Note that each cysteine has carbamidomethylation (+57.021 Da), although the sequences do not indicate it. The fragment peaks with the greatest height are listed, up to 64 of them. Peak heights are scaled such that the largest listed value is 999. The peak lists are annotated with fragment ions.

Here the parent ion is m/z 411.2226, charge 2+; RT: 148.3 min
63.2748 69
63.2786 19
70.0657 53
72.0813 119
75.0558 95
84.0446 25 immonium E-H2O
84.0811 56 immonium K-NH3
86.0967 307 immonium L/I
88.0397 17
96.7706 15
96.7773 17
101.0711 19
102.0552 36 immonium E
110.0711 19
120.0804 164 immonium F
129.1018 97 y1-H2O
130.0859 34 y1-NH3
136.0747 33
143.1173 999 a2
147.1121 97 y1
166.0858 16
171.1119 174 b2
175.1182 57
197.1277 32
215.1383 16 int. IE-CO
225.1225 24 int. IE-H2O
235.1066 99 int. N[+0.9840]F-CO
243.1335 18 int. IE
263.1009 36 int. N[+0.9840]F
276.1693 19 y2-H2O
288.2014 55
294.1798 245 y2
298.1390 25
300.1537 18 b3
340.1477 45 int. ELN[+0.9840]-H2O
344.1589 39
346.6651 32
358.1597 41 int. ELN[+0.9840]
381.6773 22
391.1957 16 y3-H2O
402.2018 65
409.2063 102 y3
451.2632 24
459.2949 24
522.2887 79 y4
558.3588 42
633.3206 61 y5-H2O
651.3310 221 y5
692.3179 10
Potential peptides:
1. GIELN[+0.9840]FK | 99%
Formula: C38H60N8O12
Bond coverage: 5 of 6
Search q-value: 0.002
Stretches of unproven order: G1-I2

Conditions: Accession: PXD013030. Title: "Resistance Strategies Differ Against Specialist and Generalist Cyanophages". Digestion enzyme: trypsin. The fragmentation method was HCD, and the measurements were made on Q Exactive.